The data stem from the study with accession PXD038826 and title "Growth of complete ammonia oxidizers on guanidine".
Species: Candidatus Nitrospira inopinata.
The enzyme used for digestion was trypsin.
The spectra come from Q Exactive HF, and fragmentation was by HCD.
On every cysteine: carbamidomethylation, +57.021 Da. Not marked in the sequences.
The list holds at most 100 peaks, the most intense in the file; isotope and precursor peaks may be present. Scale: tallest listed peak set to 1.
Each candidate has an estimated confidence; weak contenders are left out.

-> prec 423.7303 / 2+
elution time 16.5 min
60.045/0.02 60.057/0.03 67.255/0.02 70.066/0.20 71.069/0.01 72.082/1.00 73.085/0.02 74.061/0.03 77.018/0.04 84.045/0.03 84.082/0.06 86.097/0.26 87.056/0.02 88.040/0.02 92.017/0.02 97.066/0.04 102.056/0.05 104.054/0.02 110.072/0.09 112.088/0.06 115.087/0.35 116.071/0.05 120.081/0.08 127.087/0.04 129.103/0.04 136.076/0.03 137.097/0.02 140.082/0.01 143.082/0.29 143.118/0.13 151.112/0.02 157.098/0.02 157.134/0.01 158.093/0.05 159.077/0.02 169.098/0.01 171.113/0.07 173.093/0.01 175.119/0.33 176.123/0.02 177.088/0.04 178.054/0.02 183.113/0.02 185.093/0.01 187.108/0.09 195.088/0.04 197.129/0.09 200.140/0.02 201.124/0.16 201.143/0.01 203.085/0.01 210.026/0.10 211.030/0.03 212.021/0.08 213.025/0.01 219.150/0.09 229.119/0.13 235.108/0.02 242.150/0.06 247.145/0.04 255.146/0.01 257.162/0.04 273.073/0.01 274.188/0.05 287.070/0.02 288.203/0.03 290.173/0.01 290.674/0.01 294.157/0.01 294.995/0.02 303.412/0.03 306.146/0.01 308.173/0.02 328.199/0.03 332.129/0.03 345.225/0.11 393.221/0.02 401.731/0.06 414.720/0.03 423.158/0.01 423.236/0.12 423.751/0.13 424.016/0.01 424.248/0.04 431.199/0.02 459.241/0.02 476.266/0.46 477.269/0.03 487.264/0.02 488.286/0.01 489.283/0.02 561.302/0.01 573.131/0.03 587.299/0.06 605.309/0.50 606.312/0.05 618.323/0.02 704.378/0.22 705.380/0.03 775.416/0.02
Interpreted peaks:
- y1 +R, 175.12
- y2 +V, 274.19
- y3 +A, 345.23
- y4 +M, 476.27
- y5 +E, 605.31
- y6 +V, 704.38
- y7 +A, 775.42
- b2 +AA, 143.08
- b3 +V, 242.15
- y1-NH3, 158.09
- y2-NH3, 257.16
- y3-NH3, 328.20
- y4-NH3, 459.24
- y5-H2O, 587.30
- y5-H2O++, 294.16
- a2, 115.09
- AV-CO internal, 143.12
- AV internal, 171.11
- VE-CO internal, 201.12
- MA internal, 203.09
- VE internal, 229.12
- EMA internal, 332.13
- AVEM internal, 431.20
- Imm-V, 72.08
- Imm-E-H2O, 84.05
- Imm-E, 102.06
- Imm-M, 104.05
- Imm-R-NH3, 112.09
- Imm-V isotope, 73.09
- y1 isotope, 176.12
- y4 isotope, 477.27
- y5 isotope, 606.31
- y6 isotope, 705.38
Potential peptides:
#1 AAVEMAVR [99%]
Mods: none | Molecular formula: C35H63N11O11S | Theoretical neutral mass: 845.4429 Da | Precursor error: +3.7 ppm | Intensity explained: 63% | Bonds covered: 7 of 7 | Taxon: Candidatus Nitrospira